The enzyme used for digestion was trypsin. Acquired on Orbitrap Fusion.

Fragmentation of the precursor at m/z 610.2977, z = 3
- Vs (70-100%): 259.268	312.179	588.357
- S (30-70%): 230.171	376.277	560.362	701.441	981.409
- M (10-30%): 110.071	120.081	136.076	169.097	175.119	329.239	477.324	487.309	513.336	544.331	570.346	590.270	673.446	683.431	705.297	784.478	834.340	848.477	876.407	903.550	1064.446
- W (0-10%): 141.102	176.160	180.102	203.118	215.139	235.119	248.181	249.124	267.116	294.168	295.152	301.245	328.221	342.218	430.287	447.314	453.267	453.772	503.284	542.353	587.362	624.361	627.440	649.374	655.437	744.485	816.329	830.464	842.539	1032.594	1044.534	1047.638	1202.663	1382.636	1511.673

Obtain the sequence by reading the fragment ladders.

The precursor sits at m/z 610.2977 with charge 3+, so the neutral mass is 1827.871 Da.

In the y series, reading runs from the C-terminus and begins at water plus a proton (19.018):
y1 175.119: +156.101 = R
y2 312.179: +137.060 = H
y4 590.270: +278.091 = a gap, perhaps D + Y, or F + M, or M + M(+15.99)
y5 705.297: +115.027 = D
y6 834.340: +129.043 = E
y7 981.409: +147.069 = F
Step from the last y ion to MH+: 847.47 = an unresolved gap

Starting from a proton (1.007), the b series reads from the N-terminus:
b1 329.239: +328.232 = V with the terminal +229.16
b2 430.287: +101.048 = T
b3 487.309: +57.022 = G
b4 588.357: +101.048 = T
b5 701.441: +113.084 = L/I
b6 848.477: +147.036 = M(+15.99)

That gives [+229.1629]-VTGTLM[+15.9949]FED[278.091]HR; these steps do not settle the rest. Read L as L or I.

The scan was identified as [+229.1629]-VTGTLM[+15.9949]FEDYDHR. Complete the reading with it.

YD accounts for the 278.091 gap (calc. 278.090).
Its calculated mass is 1827.866 Da, and the precursor gives 1827.871.

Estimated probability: 99%
Identified fragments:
immonium H 110.071
immonium F 120.081
immonium Y 136.076
y1 175.119
internal TL 215.139
tag ion 230.171
y2-H2O 294.168
y2-NH3 295.152
a1 301.245
y2 312.179
b1 329.239
b2 430.287
b3 487.309
a4 560.362
b4-H2O 570.346
b4 588.357
y4 590.270
a5 673.446
b5-H2O 683.431
b5 701.441
y5 705.297
b6-CH4SO 784.478
y6-H2O 816.329
b6-H2O 830.464
y6 834.340
b6 848.477
y7 981.409
y8-CH4SO 1064.446